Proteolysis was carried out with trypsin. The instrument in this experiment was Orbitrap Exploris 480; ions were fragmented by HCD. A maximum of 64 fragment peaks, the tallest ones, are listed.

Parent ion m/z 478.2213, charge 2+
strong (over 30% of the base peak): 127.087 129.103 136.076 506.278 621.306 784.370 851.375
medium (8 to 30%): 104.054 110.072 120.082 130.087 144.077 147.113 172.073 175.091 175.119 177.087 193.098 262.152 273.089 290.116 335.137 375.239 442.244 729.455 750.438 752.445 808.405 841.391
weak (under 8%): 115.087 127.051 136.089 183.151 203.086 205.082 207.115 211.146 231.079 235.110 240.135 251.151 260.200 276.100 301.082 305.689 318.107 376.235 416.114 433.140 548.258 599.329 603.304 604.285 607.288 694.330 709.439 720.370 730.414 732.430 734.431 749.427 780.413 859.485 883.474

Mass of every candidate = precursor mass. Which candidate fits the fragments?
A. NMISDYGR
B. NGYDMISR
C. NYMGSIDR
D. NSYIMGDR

Pick B, NGYDMISR.

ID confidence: 99%
Ion assignments: 175.12 is y1, 262.15 is y2, 375.24 is y3, 506.28 is y4, 621.31 is y5, 784.37 is y6, 841.39 is y7, 172.07 is b2, 335.14 is b3, 318.11 is b3-17, 433.14 is b4-17, 144.08 is a2, 104.05 is immonium M, 136.08 is immonium Y